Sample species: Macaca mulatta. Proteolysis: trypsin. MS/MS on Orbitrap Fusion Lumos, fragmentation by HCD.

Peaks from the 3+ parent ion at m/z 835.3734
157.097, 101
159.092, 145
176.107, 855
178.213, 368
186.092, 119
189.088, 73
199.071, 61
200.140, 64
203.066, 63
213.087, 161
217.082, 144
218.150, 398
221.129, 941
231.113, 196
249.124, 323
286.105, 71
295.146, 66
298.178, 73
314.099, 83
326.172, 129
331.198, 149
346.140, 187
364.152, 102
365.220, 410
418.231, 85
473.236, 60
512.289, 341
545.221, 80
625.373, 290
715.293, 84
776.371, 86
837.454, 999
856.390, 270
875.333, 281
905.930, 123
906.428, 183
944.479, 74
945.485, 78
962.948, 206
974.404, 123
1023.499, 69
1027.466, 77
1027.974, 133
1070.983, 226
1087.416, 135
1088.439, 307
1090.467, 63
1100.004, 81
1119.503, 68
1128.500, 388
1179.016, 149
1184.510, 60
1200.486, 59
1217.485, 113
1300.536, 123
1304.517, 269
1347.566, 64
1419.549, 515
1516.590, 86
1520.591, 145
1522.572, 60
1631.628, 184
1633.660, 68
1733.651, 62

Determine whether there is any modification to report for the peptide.
Yes. Reportable: carbamidomethylation on C8.

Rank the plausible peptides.
FTDSENVC(cam)QERDADPDIFFAK [high]

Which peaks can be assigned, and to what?
189.09 → TD-CO internal
199.07 → TD-H2O internal
200.14 → y(2)-H2O
203.07 → DS internal
213.09 → DP internal
217.08 → TD internal
218.15 → y(2)
221.13 → a(2)
231.11 → b(2)-H2O
249.12 → b(2)
295.15 → FF internal
326.17 → PDI internal
346.14 → b(3)-H2O
364.15 → b(3)
365.22 → y(3)
512.29 → y(4)
625.37 → y(5)
776.37 → y(13)++
837.45 → y(7)
856.39 → y(14)++
905.93 → y(15)++
906.43 → y(15)++ isotope
962.95 → y(16)++
1027.47 → y(17)++
1027.97 → y(17)++ isotope
1070.98 → y(18)++
1119.50 → y(19)-H2O++
1128.50 → y(19)++
1179.02 → y(20)++

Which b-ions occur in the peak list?
b2 and b3.

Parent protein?
Afamin (AFM, A0A5F7ZHW4), residues 333 to 353; it is shared, with other genes numbering 1.